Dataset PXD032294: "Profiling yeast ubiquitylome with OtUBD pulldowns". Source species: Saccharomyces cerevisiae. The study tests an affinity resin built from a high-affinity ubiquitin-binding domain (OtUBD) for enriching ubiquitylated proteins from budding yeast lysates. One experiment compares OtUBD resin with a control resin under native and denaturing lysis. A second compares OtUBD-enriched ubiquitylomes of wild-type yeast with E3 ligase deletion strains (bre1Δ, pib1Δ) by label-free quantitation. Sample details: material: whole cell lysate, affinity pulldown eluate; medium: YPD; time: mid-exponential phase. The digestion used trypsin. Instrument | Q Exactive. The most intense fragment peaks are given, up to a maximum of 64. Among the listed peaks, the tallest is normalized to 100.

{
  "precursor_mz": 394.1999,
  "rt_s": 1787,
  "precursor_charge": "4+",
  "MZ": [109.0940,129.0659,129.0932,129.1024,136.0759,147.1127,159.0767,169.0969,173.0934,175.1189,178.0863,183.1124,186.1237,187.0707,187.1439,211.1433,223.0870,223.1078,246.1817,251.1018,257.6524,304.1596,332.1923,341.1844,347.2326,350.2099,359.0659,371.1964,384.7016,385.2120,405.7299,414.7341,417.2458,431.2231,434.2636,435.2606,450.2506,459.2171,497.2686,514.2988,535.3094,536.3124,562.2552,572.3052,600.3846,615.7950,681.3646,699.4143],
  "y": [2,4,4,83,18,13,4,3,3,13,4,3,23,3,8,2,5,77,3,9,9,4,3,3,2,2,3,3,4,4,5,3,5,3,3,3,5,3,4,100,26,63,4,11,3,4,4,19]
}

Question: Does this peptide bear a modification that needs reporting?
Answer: No, nothing to report.

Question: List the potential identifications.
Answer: TNKDTDAEGKPLER [very strong, 99%]

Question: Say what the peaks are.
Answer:
175.1189,y1
304.1596,y2
417.2458,y3
514.2988,y4
257.6524,y4++
699.4143,y6
350.2099,y6++
414.7341,y7++
450.2506,y8++
615.7950,y11++
459.2171,b4
497.2686,y4-NH3
405.7299,y7-H2O++
431.2231,a4

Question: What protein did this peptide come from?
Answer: Elongation factor 2 (EFT1, P32324), residues 258 to 271.

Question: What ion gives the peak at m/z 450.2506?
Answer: The ion observed at m/z 450.2506 is y8++. It represents the last 8 residues (AEGKPLER), charge 2+.

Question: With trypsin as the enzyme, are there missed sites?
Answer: 1 altogether: after K3.

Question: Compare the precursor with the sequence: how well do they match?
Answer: By calculation the m/z is 394.2009, which means an error of -2.5 ppm.